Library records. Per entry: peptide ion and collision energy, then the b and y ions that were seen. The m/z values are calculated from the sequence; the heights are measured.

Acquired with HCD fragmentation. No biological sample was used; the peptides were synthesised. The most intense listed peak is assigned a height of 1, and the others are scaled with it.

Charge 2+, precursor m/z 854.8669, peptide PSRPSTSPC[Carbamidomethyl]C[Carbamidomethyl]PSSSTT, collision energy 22
add_peak(185.092, 0.05) = b2;
add_peak(221.113, 0.12) = y2;
add_peak(308.145, 0.04) = y3;
add_peak(341.193, 0.41) = b3;
add_peak(395.177, 0.04) = y4;
add_peak(525.278, 0.04) = b5;
add_peak(565.740, 0.14) = b10++;
add_peak(579.262, 1.00) = y6;
add_peak(614.266, 0.10) = b11++;
add_peak(626.326, 0.12) = b6;
add_peak(657.782, 0.34) = b12++;
add_peak(701.298, 0.36) = b13++;
add_peak(713.358, 0.74) = b7;
add_peak(739.293, 0.25) = y7;
add_peak(744.814, 0.46) = b14++;
add_peak(762.825, 0.07) = y14++;
add_peak(795.338, 0.87) = b15++;
add_peak(806.341, 0.07) = y15++;
add_peak(970.441, 0.30) = b9;
add_peak(996.376, 0.65) = y9;
add_peak(1083.408, 0.15) = y10;
add_peak(1130.472, 0.83) = b10;
add_peak(1314.557, 0.20) = b12;
add_peak(1368.541, 0.23) = y13;
add_peak(1401.589, 0.12) = b13;
add_peak(1488.621, 0.11) = b14;
add_peak(1524.642, 0.03) = y14;
add_peak(1611.674, 0.03) = y15

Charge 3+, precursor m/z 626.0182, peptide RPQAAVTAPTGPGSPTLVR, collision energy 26
add_peak(175.119, 0.02) = y1;
add_peak(274.187, 0.01) = y2;
add_peak(293.190, 0.01) = y5++;
add_peak(312.185, 0.01) = b6++;
add_peak(362.709, 0.06) = b7++;
add_peak(398.227, 0.07) = b8++;
add_peak(413.743, 0.34) = y8++;
add_peak(442.253, 0.14) = y9++;
add_peak(446.754, 0.02) = b9++;
add_peak(492.777, 0.01) = y10++;
add_peak(497.277, 0.02) = b10++;
add_peak(524.294, 0.04) = b5;
add_peak(525.788, 0.03) = b11++;
add_peak(541.304, 0.63) = y11++;
add_peak(576.822, 0.06) = y12++;
add_peak(585.372, 0.22) = y5;
add_peak(602.825, 0.01) = b13++;
add_peak(623.362, 0.08) = b6;
add_peak(646.341, 0.02) = b14++;
add_peak(672.404, 0.06) = y6;
add_peak(724.410, 0.14) = b7;
add_peak(729.425, 0.07) = y7;
add_peak(795.447, 1.00) = b8;
add_peak(826.478, 0.49) = y8;
add_peak(883.500, 0.23) = y9;
add_peak(984.547, 0.11) = y10;
add_peak(993.548, 0.12) = b10;
add_peak(1050.569, 0.19) = b11;
add_peak(1081.600, 0.21) = y11

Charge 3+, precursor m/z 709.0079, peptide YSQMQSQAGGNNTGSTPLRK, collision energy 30
add_peak(147.113, 0.08) = y1;
add_peak(251.103, 0.20) = b2;
add_peak(257.179, 0.05) = y4++;
add_peak(303.214, 0.05) = y2;
add_peak(379.161, 0.36) = b3;
add_peak(379.730, 0.07) = y7++;
add_peak(430.253, 0.05) = y8++;
add_peak(487.275, 0.03) = y9++;
add_peak(510.202, 0.13) = b4;
add_peak(513.351, 0.36) = y4;
add_peak(544.296, 0.05) = y10++;
add_peak(572.807, 0.05) = y11++;
add_peak(601.318, 0.38) = y12++;
add_peak(614.398, 0.15) = y5;
add_peak(636.836, 0.48) = y13++;
add_peak(638.260, 0.09) = b5;
add_peak(700.866, 0.21) = y14++;
add_peak(701.430, 0.08) = y6;
add_peak(725.292, 0.05) = b6;
add_peak(744.382, 1.00) = y15++;
add_peak(758.452, 0.54) = y7;
add_peak(808.411, 0.60) = y16++;
add_peak(859.500, 0.16) = y8;
add_peak(873.931, 0.85) = y17++;
add_peak(937.961, 0.29) = y18++;
add_peak(981.477, 0.30) = y19++;
add_peak(1201.628, 0.14) = y12;
add_peak(1272.666, 0.15) = y13;
add_peak(1487.756, 0.07) = y15

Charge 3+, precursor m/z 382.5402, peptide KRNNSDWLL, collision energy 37
add_peak(132.102, 1.00) = y1;
add_peak(285.203, 0.09) = b2;
add_peak(358.178, 0.16) = b6++;
add_peak(399.246, 0.10) = b3;
add_peak(513.289, 0.15) = b4;
add_peak(600.321, 0.07) = b5;
add_peak(715.348, 0.98) = b6

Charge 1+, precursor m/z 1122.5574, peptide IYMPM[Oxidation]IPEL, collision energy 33
add_peak(261.145, 0.06) = y2;
add_peak(277.155, 0.99) = b2;
add_peak(408.195, 0.17) = b3;
add_peak(471.281, 1.00) = y4;
add_peak(505.248, 0.21) = b4;
add_peak(652.283, 0.38) = b5;
add_peak(715.370, 0.75) = y6;
add_peak(765.367, 0.18) = b6;
add_peak(846.410, 0.08) = y7

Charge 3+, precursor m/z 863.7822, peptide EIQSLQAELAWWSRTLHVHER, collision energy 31
add_peak(175.119, 0.15) = y1;
add_peak(243.134, 0.12) = b2;
add_peak(371.193, 0.13) = b3;
add_peak(441.220, 0.11) = y3;
add_peak(458.225, 0.09) = b4;
add_peak(540.289, 0.03) = y4;
add_peak(567.810, 0.02) = y9++;
add_peak(571.309, 0.03) = b5;
add_peak(660.850, 0.11) = y10++;
add_peak(677.348, 0.06) = y5;
add_peak(753.889, 0.14) = y11++;
add_peak(770.404, 0.02) = b7;
add_peak(789.408, 0.22) = y12++;
add_peak(845.950, 0.25) = y13++;
add_peak(891.480, 0.02) = y7;
add_peak(910.471, 0.28) = y14++;
add_peak(945.990, 0.78) = y15++;
add_peak(1010.019, 1.00) = y16++;
add_peak(1066.561, 0.42) = y17++;
add_peak(1110.077, 0.90) = y18++;
add_peak(1174.106, 0.33) = y19++

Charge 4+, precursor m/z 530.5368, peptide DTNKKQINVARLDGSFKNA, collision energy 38
add_peak(204.098, 1.00) = y2;
add_peak(217.082, 0.69) = b2;
add_peak(240.134, 0.10) = y4++;
add_peak(294.161, 0.04) = b5++;
add_peak(331.125, 0.07) = b3;
add_peak(332.193, 0.35) = y3;
add_peak(358.190, 0.17) = b6++;
add_peak(414.732, 0.15) = b7++;
add_peak(459.220, 0.13) = b4;
add_peak(471.754, 0.10) = b8++;
add_peak(479.261, 0.05) = y4;
add_peak(499.611, 0.11) = b13+++;
add_peak(504.267, 0.37) = y9++;
add_peak(518.618, 0.07) = b14+++;
add_peak(539.786, 0.29) = y10++;
add_peak(547.629, 0.16) = b15+++;
add_peak(554.309, 0.07) = y15+++;
add_peak(587.315, 0.49) = b5;
add_peak(589.320, 0.28) = y11++;
add_peak(597.008, 0.10) = y16+++;
add_peak(623.315, 0.18) = y6;
add_peak(635.022, 0.09) = y17+++;
add_peak(639.350, 0.09) = b17+++;
add_peak(646.341, 0.26) = y12++;
add_peak(702.883, 0.08) = y13++;
add_peak(715.373, 0.40) = b6;
add_peak(748.913, 0.12) = b13++;
add_peak(777.423, 0.22) = b14++;
add_peak(820.939, 0.48) = b15++;
add_peak(828.457, 0.19) = b7;
add_peak(894.474, 0.24) = b16++;
add_peak(1078.564, 0.06) = y10

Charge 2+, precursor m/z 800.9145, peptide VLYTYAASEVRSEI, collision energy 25
add_peak(132.102, 0.01) = y1;
add_peak(213.160, 0.43) = b2;
add_peak(348.177, 0.04) = y3;
add_peak(376.223, 0.23) = b3;
add_peak(477.271, 0.23) = b4;
add_peak(504.278, 0.23) = y4;
add_peak(562.783, 0.05) = y10++;
add_peak(603.346, 0.27) = y5;
add_peak(613.307, 0.04) = y11++;
add_peak(627.330, 0.05) = b11++;
add_peak(640.334, 0.10) = b5;
add_peak(694.838, 0.16) = y12++;
add_peak(711.371, 0.14) = b6;
add_peak(732.389, 0.21) = y6;
add_peak(735.367, 0.08) = b13++;
add_peak(751.380, 0.03) = y13++;
add_peak(782.408, 0.13) = b7;
add_peak(819.421, 0.67) = y7;
add_peak(869.440, 0.04) = b8;
add_peak(890.458, 0.76) = y8;
add_peak(961.495, 1.00) = y9;
add_peak(998.483, 0.01) = b9;
add_peak(1097.551, 0.02) = b10;
add_peak(1124.558, 0.50) = y10;
add_peak(1225.606, 0.43) = y11;
add_peak(1253.652, 0.08) = b11;
add_peak(1340.684, 0.03) = b12;
add_peak(1388.669, 0.30) = y12;
add_peak(1469.727, 0.01) = b13

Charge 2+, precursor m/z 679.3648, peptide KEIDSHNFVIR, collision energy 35
add_peak(175.119, 0.67) = y1;
add_peak(258.145, 0.15) = b2;
add_peak(288.203, 0.19) = y2;
add_peak(371.229, 0.11) = b3;
add_peak(387.271, 0.10) = y3;
add_peak(393.224, 0.12) = y6++;
add_peak(436.741, 0.23) = y7++;
add_peak(486.256, 0.11) = b4;
add_peak(494.254, 0.19) = y8++;
add_peak(534.340, 0.22) = y4;
add_peak(550.796, 0.32) = y9++;
add_peak(573.288, 0.04) = b5;
add_peak(615.317, 0.15) = y10++;
add_peak(648.383, 0.53) = y5;
add_peak(710.347, 0.07) = b6;
add_peak(785.442, 0.42) = y6;
add_peak(824.390, 0.05) = b7;
add_peak(872.474, 1.00) = y7;
add_peak(971.458, 0.06) = b8;
add_peak(987.501, 0.94) = y8;
add_peak(1070.526, 0.05) = b9;
add_peak(1100.585, 0.75) = y9;
add_peak(1183.611, 0.05) = b10;
add_peak(1229.627, 0.40) = y10

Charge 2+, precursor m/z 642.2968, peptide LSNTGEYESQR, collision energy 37
add_peak(175.119, 0.22) = y1;
add_peak(201.123, 0.15) = b2;
add_peak(303.178, 0.06) = y2;
add_peak(315.166, 0.03) = b3;
add_peak(341.661, 0.01) = y5++;
add_peak(390.210, 0.43) = y3;
add_peak(406.183, 0.01) = y6++;
add_peak(416.214, 0.02) = b4;
add_peak(473.235, 0.01) = b5;
add_peak(485.217, 0.01) = y8++;
add_peak(519.252, 0.31) = y4;
add_peak(682.315, 0.74) = y5;
add_peak(811.358, 0.26) = y6;
add_peak(868.380, 1.00) = y7;
add_peak(969.427, 0.44) = y8;
add_peak(1083.470, 0.24) = y9;
add_peak(1170.502, 0.28) = y10